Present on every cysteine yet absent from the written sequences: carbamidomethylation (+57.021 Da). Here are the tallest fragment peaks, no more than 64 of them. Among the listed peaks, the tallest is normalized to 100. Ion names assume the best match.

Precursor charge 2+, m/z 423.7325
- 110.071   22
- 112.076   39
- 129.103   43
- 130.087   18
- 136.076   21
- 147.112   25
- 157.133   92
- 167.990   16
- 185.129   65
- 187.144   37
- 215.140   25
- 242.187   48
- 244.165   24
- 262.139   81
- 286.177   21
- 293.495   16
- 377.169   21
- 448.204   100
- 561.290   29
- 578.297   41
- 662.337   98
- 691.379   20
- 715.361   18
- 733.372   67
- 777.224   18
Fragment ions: y1 at 147.112, y2 at 262.139, y3 at 377.169, y4 at 448.204, y5 at 561.290, y6 at 662.337, y7 at 733.372, b2 at 185.129, b3 at 286.177, y1-H2O at 129.103, y1-NH3 at 130.087, y7-H2O at 715.361, a2 at 157.133, internal TI-CO at 187.144, internal TI at 215.140
Candidates, best first: {"LATIADDK": "99%"}
Modified residues: none
Elemental formula: C36H63N9O14
Share of listed intensity explained: 74%
Neutral mass: 845.450 Da
Stretches of unproven order: none

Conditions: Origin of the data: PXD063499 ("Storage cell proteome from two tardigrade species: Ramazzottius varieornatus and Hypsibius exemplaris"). The study's record names Ramazzottius varieornatus and Hypsibius exemplaris. Sample details: material: storage cells; treatment: starved 48 h. Protein digestion was performed with trypsin. Instrument = Orbitrap Exploris 480; fragmentation = HCD.